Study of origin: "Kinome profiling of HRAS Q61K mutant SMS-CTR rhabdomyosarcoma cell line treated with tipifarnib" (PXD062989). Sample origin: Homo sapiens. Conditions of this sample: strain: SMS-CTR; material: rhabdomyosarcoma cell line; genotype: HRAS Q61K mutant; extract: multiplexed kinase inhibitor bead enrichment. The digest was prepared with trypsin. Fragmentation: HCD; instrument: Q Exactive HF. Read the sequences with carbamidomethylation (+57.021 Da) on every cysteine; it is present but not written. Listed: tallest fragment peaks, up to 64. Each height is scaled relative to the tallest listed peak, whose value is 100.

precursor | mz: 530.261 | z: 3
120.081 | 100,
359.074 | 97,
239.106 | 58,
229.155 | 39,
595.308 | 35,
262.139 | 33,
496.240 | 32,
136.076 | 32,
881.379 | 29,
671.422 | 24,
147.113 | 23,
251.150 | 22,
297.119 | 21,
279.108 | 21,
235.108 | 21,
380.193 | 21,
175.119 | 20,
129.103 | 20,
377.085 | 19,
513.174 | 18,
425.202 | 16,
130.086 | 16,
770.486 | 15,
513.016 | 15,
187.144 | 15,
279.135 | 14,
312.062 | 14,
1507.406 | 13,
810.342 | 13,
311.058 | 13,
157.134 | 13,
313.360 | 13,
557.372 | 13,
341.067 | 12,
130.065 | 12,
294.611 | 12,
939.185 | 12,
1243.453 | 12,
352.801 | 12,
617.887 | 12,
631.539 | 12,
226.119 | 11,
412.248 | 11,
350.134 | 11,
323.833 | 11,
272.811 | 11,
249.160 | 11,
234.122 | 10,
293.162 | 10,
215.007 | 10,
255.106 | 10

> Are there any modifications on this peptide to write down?
Nope.

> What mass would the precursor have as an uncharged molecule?
1587.761 Da; that is (m/z − 1.00728) times 3.

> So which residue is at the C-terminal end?
Lysine, written K.

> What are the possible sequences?
LHEWEDALVAYDK, 99%

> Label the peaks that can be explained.
- y1-H2O, 129.103
- y1-NH3, 130.086
- imm(Y), 136.076
- y1, 147.113
- b2, 251.150
- y2, 262.139
- int AYD, 350.134
- b3, 380.193
- y3, 425.202
- y4, 496.240
- y5, 595.308
- b6, 810.342
- b7, 881.379

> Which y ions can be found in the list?
y1, y2, y3, y4 and y5.

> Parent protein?
Serine/threonine-protein kinase mTOR (MTOR, P42345), residues 1453 to 1465.